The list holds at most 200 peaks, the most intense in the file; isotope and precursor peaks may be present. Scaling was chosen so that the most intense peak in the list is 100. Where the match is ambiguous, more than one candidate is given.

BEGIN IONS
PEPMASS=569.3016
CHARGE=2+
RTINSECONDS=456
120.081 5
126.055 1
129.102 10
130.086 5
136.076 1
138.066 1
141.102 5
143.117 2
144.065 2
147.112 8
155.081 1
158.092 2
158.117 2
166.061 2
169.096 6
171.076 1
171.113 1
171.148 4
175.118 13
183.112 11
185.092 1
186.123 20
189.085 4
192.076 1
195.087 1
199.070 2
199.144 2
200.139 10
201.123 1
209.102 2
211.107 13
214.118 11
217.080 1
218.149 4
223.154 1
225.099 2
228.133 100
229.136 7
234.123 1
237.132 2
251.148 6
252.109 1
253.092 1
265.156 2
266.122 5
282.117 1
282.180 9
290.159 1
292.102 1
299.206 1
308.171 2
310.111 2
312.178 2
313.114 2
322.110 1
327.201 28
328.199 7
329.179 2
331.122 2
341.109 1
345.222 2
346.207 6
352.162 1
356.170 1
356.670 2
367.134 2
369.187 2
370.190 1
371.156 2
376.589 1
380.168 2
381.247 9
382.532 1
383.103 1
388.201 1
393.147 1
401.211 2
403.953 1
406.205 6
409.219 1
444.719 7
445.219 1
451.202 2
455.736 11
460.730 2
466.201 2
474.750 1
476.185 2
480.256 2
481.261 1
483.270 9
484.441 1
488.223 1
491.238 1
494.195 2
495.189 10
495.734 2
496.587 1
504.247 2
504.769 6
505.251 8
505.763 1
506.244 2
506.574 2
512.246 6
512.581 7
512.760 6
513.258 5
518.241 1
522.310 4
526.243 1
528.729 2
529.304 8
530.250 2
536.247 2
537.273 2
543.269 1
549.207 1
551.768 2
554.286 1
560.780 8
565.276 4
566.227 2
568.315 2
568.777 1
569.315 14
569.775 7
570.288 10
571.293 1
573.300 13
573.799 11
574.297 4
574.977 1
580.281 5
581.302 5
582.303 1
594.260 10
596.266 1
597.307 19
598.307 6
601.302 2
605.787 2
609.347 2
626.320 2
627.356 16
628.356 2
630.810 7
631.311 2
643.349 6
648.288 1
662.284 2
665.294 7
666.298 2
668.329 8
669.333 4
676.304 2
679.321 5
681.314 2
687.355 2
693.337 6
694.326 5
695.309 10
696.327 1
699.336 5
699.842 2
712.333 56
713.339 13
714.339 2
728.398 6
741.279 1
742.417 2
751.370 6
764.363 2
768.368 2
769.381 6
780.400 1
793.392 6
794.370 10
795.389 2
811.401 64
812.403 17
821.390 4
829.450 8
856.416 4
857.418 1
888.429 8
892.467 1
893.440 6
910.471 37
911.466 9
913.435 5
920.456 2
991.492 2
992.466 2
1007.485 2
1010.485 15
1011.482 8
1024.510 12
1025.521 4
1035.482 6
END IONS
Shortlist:
  INVVN(+0.98)NHQAK 0.98
Monoisotopic mass: 1136.5938 Da
Error: -4.5 ppm
Share of listed intensity explained: 53%
Precursor neutral mass: 1136.589 Da
Ion assignments: {"228.13": "b2", "811.40": "y7", "712.33": "y6", "910.47": "y8", "327.20": "b3", "186.12": "NV-CO internal", "597.31": "y5", "812.40": "y7 13C", "713.34": "y6 13C", "211.11": "b2-NH3", "1024.51": "y9", "455.74": "y8^2", "214.12": "NV internal", "695.31": "y6-NH3", "495.19": "N(+0.98)NHQ internal", "794.37": "y7-NH3", "200.14": "a2", "129.10": "y1-H2O", "483.27": "y4", "147.11": "y1", "229.14": "b2 13C", "328.20": "y3-H2O", "406.21": "y7^2", "346.21": "y3", "598.31": "y5 13C", "512.76": "y9^2", "893.44": "y8-NH3", "130.09": "y1-NH3", "580.28": "y5-NH3", "513.26": "y9^2 13C", "266.12": "HQ internal", "218.15": "y2", "1025.52": "y9 13C", "171.15": "VV-CO internal", "329.18": "y3-NH3", "356.67": "y6^2", "466.20": "VN(+0.98)NH internal", "920.46": "b8", "367.13": "N(+0.98)NH internal", "199.14": "VV internal", "504.25": "y9-NH3^2", "380.17": "NHQ internal", "460.73": "b8^2", "451.20": "NHQA internal", "1007.49": "y9-NH3", "714.34": "y6 13C2", "991.49": "b9", "299.21": "a3", "201.12": "y2-NH3", "252.11": "NH internal"}

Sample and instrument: Sample origin: Homo sapiens. Recorded for this sample: run type: fraction series; strain: HEK293; material: cells; dose: 1 mg peptide; fraction: 05. Protein digestion was performed with trypsin. Fragmented by HCD.